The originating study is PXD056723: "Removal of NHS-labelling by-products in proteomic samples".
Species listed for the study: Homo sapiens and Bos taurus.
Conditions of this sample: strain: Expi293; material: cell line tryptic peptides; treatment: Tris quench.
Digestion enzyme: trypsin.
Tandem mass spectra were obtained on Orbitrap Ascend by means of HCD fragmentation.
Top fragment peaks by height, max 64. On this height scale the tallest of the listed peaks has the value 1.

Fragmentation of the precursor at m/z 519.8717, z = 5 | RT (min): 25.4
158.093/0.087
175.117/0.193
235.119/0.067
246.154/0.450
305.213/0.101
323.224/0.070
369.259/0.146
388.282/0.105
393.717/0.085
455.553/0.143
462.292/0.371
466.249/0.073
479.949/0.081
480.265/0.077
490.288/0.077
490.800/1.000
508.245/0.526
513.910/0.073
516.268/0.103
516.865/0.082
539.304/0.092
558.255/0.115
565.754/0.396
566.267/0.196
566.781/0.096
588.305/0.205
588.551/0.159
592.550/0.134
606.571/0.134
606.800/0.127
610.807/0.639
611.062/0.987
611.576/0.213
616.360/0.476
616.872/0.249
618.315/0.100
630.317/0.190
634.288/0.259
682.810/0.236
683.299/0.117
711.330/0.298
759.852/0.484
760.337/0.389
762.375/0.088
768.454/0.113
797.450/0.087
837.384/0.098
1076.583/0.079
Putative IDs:
1. (tmtpro)-K(tmtpro)ADGPPGPHDGGDRPSAEAR [99%]
Modifications: a TMTpro tag on the N-terminus and a TMTpro tag on K1
Chemical formula: C97[13C]14H177N31[15N]4O36
Calculated monoisotopic mass: 2594.3447 Da
Explained intensity: 54%
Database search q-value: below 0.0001
Protein: TBC1 domain family member 10B (TBC1D10B, Q4KMP7)
Taxon: Homo sapiens
Measured neutral mass: 2594.322 Da
Order not fixed by the main ion series: A2-D3, G11-D13, P15-E18
Ions assigned: 158.093: y1-NH3; 175.117: y1; 235.119: int(PH); 246.154: y2; 305.213: intact tag; 369.259: b1++; 393.717: y7++; 455.553: y13+++; 462.292: b3++; 490.800: b4++; 508.245: y10++; 516.268: p-H2O^5; 558.255: y17+++; 565.754: y11++; 616.360: b7++; 630.317: y6; 634.288: y12++; 682.810: y13++; 711.330: y14++; 759.852: y15++